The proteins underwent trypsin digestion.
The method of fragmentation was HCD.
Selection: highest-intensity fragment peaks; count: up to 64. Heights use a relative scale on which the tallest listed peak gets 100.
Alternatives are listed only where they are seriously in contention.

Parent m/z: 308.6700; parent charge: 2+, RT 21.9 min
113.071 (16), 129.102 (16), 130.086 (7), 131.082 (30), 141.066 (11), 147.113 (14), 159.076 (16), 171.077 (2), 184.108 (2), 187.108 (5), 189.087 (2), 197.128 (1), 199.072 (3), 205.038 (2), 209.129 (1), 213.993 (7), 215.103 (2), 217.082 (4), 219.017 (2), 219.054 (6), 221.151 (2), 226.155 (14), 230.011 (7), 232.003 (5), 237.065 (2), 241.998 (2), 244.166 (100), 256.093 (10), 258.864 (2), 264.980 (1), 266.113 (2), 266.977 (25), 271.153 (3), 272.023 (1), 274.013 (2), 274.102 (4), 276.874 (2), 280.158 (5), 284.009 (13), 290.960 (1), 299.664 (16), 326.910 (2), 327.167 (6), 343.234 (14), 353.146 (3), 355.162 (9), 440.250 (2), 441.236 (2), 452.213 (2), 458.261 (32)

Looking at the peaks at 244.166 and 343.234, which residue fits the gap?
Measured gap 99.068 versus residue mass 99.068: a match to valine (V).

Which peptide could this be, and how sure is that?
#1 GTDVPK | very high

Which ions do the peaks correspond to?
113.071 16 n/a
129.102 16 y1-18
130.086 7 y1-17
131.082 30 a2
141.066 11 b2-18
147.113 14 y1
159.076 16 b2
171.077 2 n/a
184.108 2 n/a
187.108 5 DV-28 internal
189.087 2 TD-28 internal
197.128 1 VP internal
199.072 3 TD-18 internal
205.038 2 n/a
209.129 1 n/a
213.993 7 n/a
215.103 2 DV internal
217.082 4 TD internal
219.017 2 n/a
219.054 6 n/a
221.151 2 n/a
226.155 14 y2-18
230.011 7 n/a
232.003 5 n/a
237.065 2 n/a
241.998 2 n/a
244.166 100 y2
256.093 10 b3-18
258.864 2 n/a
264.980 1 n/a
266.113 2 n/a
266.977 25 n/a
271.153 3 y5-18^2
272.023 1 n/a
274.013 2 n/a
274.102 4 b3
276.874 2 n/a
280.158 5 y5^2
284.009 13 n/a
290.960 1 n/a
299.664 16 p-18^2
326.910 2 n/a
327.167 6 n/a
343.234 14 y3
353.146 3 n/a
355.162 9 b4-18
440.250 2 y4-18
441.236 2 y4-17
452.213 2 b5-18
458.261 32 y4

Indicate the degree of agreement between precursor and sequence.
The error is +4.3 ppm, given a calculated m/z of 308.6687.